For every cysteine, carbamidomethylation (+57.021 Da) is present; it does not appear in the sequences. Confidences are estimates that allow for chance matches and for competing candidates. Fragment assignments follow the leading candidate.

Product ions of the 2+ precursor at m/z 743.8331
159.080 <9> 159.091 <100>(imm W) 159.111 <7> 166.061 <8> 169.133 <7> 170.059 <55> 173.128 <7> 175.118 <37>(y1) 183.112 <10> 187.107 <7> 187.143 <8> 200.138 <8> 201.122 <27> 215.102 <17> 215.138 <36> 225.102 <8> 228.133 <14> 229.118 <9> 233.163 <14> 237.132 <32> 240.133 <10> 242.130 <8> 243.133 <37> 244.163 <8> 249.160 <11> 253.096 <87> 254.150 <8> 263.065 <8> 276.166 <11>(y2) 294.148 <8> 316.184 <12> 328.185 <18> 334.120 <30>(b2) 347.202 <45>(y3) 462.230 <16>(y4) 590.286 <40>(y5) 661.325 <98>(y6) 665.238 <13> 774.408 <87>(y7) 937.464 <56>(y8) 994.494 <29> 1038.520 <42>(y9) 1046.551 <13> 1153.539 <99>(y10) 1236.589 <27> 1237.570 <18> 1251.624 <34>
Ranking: {"WM[Oxidation]DTYLAQDATR": "99%"}
Mods: oxidation on M2
Formula: C64H95N17O22S
Theoretical neutral mass: 1485.6558 Da
Cleavages seen: 10 of 11
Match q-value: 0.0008
Neutral mass: 1485.652 Da

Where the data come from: Proteolysis was carried out with trypsin. Spectrometer: Q Exactive.